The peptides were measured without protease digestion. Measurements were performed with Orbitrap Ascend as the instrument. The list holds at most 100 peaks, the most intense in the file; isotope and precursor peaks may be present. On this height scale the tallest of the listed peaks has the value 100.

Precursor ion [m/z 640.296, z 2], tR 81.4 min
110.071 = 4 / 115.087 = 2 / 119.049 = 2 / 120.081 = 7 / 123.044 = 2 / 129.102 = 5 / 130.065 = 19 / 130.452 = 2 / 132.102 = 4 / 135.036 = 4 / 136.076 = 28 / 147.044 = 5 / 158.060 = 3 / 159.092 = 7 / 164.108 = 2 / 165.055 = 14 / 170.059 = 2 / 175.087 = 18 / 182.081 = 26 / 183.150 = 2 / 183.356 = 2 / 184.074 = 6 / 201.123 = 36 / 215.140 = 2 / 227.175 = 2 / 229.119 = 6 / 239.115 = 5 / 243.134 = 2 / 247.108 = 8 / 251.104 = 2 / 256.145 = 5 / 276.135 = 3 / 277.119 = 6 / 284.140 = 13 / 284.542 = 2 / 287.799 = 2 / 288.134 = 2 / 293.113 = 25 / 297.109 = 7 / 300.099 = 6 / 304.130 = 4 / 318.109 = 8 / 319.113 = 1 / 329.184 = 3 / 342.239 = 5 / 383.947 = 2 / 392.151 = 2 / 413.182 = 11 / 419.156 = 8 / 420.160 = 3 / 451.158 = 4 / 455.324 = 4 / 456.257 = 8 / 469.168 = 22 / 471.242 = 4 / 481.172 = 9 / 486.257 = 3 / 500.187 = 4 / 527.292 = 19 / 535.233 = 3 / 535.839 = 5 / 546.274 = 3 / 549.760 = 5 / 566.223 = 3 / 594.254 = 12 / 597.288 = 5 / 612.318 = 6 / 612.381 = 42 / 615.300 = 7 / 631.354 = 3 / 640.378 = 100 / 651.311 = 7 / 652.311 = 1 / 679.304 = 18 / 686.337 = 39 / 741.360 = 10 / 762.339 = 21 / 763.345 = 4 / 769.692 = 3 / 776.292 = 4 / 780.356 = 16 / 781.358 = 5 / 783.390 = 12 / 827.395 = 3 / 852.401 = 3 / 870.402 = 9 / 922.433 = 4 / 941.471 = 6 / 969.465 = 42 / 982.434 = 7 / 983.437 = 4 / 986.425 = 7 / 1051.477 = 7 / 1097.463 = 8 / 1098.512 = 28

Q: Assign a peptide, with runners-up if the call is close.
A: DLEKEAPWEY
How sure: 0.99

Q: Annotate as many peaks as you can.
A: 969.465 [b8], 686.337 [b6], 201.123 [a2], 1098.512 [b9], 136.076 [immonium Y], 182.081 [y1], 293.113 [y2-18], 783.390 [b7], 594.254 [y4], 413.182 [internal PWE], 1051.477 [y8], 159.092 [immonium W], 615.300 [b5], 229.119 [b2], 941.471 [a8], 597.288 [b5-18], 549.760 [b9^2], 922.433 [y7], 486.257 [b4], 329.184 [internal KEA]

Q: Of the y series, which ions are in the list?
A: y1, y4, y7 and y8.

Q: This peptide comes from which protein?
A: ATP-binding cassette sub-family C member 4 (ABCC4, O15439), residues 1018 to 1027.

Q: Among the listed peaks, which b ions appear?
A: b2, b4, b5, b6, b7, b8 and b9.

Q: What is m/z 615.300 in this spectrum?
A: m/z 615.300 corresponds to b5, i.e. the first 5 residues (DLEKE), charge 1+.